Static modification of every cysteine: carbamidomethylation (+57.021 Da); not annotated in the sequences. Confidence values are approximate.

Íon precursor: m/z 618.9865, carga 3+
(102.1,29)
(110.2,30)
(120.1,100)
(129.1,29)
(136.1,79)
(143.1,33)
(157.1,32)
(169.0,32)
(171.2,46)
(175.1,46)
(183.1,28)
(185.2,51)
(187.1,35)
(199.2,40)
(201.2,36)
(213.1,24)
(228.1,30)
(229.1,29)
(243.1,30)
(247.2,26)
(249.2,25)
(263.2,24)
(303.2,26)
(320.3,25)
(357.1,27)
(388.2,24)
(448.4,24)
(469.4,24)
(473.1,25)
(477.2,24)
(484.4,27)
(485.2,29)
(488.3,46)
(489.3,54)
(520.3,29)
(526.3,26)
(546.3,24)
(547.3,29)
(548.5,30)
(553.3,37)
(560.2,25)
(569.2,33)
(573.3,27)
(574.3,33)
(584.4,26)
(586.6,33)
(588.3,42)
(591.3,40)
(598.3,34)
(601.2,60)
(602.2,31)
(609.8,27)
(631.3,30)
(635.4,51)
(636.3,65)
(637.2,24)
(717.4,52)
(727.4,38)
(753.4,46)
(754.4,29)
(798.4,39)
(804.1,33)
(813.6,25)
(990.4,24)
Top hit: (+26)-EAEELEALNIEVSVAGR
Certainty: 40%
Measured neutral mass: 1853.938 Da
Interpreted peaks: 175.1 (y1), 303.2 (y3), 489.3 (y5), 588.3 (y6), 717.4 (y7), 473.1 (y9++), 485.2 (b4), 598.3 (b5), 798.4 (b7), 157.1 (y1-H2O), 520.3 (y10-H2O++), 727.4 (b6 or b13++)

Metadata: Sample conditions: organism: Salmonella enterica serovar Typhimurium; material: cells; medium: M9CA medium with glucose. The digest was prepared with trypsin. The experiment used Orbitrap Fusion Lumos as its mass spectrometer. The fragment scans are low resolution (about ±0.5 m/z).